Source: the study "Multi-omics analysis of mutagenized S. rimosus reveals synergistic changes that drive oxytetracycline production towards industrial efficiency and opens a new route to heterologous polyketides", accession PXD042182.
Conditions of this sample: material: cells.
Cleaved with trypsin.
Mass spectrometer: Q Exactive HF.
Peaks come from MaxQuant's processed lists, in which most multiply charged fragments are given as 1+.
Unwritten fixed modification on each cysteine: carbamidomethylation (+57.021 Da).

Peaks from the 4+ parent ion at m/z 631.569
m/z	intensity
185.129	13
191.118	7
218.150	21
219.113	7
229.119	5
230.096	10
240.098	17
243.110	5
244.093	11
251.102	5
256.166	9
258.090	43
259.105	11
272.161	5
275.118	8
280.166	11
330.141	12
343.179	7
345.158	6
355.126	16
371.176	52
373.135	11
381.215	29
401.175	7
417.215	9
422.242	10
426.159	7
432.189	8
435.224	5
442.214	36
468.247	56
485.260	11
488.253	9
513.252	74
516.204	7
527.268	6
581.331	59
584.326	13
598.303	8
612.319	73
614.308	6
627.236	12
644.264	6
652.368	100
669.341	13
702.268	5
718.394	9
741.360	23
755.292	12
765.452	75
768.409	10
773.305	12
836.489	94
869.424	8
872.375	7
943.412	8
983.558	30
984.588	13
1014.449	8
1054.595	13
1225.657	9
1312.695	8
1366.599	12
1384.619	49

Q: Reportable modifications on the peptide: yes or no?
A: None.

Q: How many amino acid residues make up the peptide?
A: Residue count: 25.

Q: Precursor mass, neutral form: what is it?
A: 2522.247 Da, found by subtracting 1.00728 from the m/z and multiplying the difference by 4.

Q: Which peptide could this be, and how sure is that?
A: GVPCIAAVEQDASGNAFALALSYAK
Certainty: almost certain

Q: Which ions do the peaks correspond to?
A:
185.129: internal IA
191.118: internal AF-CO
218.150: y2
219.113: internal AF
229.119: internal VE
230.096: internal PC-CO
243.110: internal GNA
244.093: internal QD
251.102: internal SY
256.166: internal IAA
258.090: internal PC
259.105: internal SGN
272.161: internal ALS
330.141: internal ASGN
345.158: internal CIA
355.126: internal EQD-H2O
371.176: internal PCI
373.135: internal EQD
381.215: y3
435.224: internal ALSY
442.214: internal PCIA
468.247: y4
513.252: internal PCIAA
527.268: b5
581.331: y5
598.303: b6
612.319: internal PCIAAV
652.368: y6
669.341: b7
765.452: y7
768.409: b8
836.489: y8
869.424: y17-H2O^2+
983.558: y9
1054.595: y10
1225.657: y12
1312.695: y13

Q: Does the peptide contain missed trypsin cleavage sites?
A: Zero.

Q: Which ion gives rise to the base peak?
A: m/z: 652.368 | Ion: y6 | Description: the last 6 residues (ALSYAK), charge 1+

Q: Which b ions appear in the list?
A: b5, b6, b7 and b8.